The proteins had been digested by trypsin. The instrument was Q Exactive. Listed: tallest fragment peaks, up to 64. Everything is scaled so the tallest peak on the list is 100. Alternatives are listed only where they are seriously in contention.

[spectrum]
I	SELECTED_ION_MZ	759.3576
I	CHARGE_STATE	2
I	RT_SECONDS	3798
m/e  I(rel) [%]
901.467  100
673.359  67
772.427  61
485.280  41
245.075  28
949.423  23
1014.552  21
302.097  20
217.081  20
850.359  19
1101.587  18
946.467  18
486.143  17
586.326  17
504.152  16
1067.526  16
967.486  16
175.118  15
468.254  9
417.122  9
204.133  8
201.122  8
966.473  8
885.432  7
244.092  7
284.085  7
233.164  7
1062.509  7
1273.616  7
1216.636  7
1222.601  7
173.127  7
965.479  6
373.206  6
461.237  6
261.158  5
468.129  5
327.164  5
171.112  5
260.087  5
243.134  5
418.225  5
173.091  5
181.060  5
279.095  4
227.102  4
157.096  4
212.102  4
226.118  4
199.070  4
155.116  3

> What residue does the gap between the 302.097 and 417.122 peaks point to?
Gap: 115.025 | Match: aspartate (D) | Residue mass: 115.027

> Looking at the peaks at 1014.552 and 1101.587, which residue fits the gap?
A residue mass of 87.032, that of serine (S), matches the observed gap of 87.035.

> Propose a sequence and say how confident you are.
DEGDSIEVSTPGGVR
Est. probability: 99%

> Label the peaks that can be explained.
y1 = 175.118 | y5 = 485.280 | y6 = 586.326 | y7 = 673.359 | y8 = 772.427 | y9 = 901.467 | y10 = 1014.552 | y11 = 1101.587 | b2 = 245.075 | b3 = 302.097 | b4 = 417.122 | b5 = 504.152 | y5-NH3 = 468.254 | b3-H2O = 284.085 | b5-H2O = 486.143 | a2 = 217.081 | int. GV = 157.096 | int. SI-CO = 173.127 | int. SI = 201.122 | int. PGG = 212.102 | int. IE = 243.134 | int. GDS = 260.087

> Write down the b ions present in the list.
b2, b3, b4 and b5.

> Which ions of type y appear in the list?
y1, y5, y6, y7, y8, y9, y10 and y11.

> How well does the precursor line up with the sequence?
Expected m/z 759.3575; deviation +0.1 ppm.

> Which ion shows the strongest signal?
Identity of m/z 901.467: y9 - the last 9 residues (EVSTPGGVR), charge 1+.